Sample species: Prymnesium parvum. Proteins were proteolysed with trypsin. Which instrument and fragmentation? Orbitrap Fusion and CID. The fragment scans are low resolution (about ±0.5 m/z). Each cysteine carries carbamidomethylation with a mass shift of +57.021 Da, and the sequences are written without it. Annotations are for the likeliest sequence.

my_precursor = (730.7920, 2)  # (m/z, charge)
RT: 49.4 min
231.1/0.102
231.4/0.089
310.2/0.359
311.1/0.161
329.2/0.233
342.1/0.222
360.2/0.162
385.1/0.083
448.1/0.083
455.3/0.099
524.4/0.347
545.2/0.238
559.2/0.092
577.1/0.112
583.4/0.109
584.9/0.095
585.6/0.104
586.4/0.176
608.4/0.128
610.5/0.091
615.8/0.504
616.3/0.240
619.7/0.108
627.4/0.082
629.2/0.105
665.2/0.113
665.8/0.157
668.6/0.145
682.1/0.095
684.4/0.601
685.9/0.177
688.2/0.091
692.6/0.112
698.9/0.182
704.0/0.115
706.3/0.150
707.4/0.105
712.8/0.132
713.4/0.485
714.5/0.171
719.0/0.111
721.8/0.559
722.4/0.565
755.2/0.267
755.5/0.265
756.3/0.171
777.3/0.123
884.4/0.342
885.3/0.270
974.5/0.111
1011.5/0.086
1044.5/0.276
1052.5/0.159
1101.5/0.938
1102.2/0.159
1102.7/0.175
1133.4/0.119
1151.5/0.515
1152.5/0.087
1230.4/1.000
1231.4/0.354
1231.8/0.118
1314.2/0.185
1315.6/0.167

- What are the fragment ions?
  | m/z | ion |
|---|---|
| 310.2 | y2+ |
| 524.4 | y4+ |
| 684.4 | y5+ |
| 755.5 | y6+ |
| 884.4 | y7+ |
| 1044.5 | y8+ |
| 1101.5 | y9+ |
| 1230.4 | y10+ |
| 615.8 | y10++ |
| 231.1 | b2+ |
| 360.2 | b3+ |
| 706.3 | b6+ |
| 777.3 | b7+ |
| 1052.5 | b9+ |
| 1151.5 | b10+ |
| 342.1 | b3-H2O+ |
| 559.2 | b5-H2O+ |
| 688.2 | b6-H2O+ |
| 1133.4 | b10-H2O+ |
| 721.8 | precursor-H2O++ |
| 1152.5 | b10+ iso1 |
| 1231.4 | y10+ iso1 |

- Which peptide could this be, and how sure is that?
  MVEGCEACDVYK (secure)

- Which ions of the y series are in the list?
  y2, y4, y5, y6, y7, y8, y9 and y10.

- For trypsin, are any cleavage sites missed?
  No missed cleavages.

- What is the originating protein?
  Coenzyme Q-binding protein COQ10 START domain-containing protein (AB1Y20_002968, A0AB34JAU7), residues 104 to 115.